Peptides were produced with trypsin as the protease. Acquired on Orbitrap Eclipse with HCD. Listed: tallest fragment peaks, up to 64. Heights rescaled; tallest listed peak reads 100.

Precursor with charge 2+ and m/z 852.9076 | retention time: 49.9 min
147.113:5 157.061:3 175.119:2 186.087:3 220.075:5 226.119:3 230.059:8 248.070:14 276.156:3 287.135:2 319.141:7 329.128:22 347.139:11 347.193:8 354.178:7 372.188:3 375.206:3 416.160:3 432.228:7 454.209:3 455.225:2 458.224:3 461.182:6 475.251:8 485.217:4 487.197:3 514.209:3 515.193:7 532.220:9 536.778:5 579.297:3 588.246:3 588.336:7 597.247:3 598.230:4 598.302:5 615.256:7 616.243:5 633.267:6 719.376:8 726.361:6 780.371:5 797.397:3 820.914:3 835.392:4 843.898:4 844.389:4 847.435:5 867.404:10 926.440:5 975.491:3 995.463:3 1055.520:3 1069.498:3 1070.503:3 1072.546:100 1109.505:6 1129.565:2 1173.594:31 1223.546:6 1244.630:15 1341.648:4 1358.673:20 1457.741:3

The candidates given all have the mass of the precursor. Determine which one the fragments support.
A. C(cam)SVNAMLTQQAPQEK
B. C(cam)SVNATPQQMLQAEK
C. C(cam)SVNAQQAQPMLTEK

Answer: B
b and y ions matched: 10 for A, 19 for B and 10 for C.

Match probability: 0.99
Interpreted peaks: 147.113 y1, 186.087 internal NA, 220.075 a2, 226.119 internal PQ, 230.059 b2-H2O, 248.070 b2, 276.156 y2, 287.135 internal NAT, 319.141 a3, 329.128 b3-H2O, 347.139 b3, 347.193 y3, 354.178 internal PQQ, 372.188 internal SVNA, 455.225 internal TPQQ, 458.224 y4-NH3, 461.182 b4, 475.251 y4, 485.217 internal PQQM, 514.209 b5-H2O, 515.193 b5-NH3, 532.220 b5, 536.778 y9²⁺, 588.336 y5, 598.302 internal PQQML, 615.256 b6-H2O, 616.243 b6-NH3, 633.267 b6, 719.376 y6, 726.361 internal PQQMLQ, 843.898 p-H2O²⁺, 844.389 p-NH3²⁺, 847.435 y7, 975.491 y8, 1055.520 y9-NH3, 1072.546 y9, 1173.594 y10, 1244.630 y11, 1341.648 y12-NH3, 1358.673 y12, 1457.741 y13